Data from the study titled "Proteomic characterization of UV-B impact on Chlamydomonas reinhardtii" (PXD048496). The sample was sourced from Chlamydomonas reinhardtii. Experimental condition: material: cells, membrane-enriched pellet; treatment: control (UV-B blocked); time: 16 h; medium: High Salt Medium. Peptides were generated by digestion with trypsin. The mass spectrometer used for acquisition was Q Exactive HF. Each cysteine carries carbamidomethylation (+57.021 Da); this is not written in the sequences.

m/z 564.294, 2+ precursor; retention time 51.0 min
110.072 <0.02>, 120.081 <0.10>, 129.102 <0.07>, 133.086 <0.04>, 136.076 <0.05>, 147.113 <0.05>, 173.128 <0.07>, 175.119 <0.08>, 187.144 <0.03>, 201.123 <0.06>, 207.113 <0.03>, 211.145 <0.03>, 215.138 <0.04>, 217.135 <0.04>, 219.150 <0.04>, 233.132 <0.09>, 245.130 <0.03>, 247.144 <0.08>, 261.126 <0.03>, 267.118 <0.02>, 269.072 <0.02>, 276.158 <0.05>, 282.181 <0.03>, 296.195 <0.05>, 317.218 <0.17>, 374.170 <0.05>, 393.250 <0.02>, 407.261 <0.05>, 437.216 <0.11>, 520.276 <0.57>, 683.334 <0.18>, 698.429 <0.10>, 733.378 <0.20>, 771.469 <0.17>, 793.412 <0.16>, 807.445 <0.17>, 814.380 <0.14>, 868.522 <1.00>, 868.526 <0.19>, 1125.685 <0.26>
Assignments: y1 +K 147.113 | y2 +E 276.158 | y4 +PF 520.276 | y5 +Y 683.334 | y6 +M 814.380 | b2 +VT 201.123 | y1-H2O 129.102 | b3-H2O 296.195 | a2 173.128 | int. PFE 374.170 | imm(F) 120.081 | imm(Y) 136.076
Shortlist:
  VTIMYPFEK - 99%
Modifications: none | Theoretical neutral mass: 1126.5733 Da | Cleavages seen: 6 of 8 | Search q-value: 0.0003 | Source protein: NADH:ubiquinone oxidoreductase subunit 8 (CHLRE_12g496750v5, Q6V9B1) | Protein positions: 101-109 | Measured neutral mass: 1126.573 Da | Residues the ladder does not order: V1-T2, P6-F7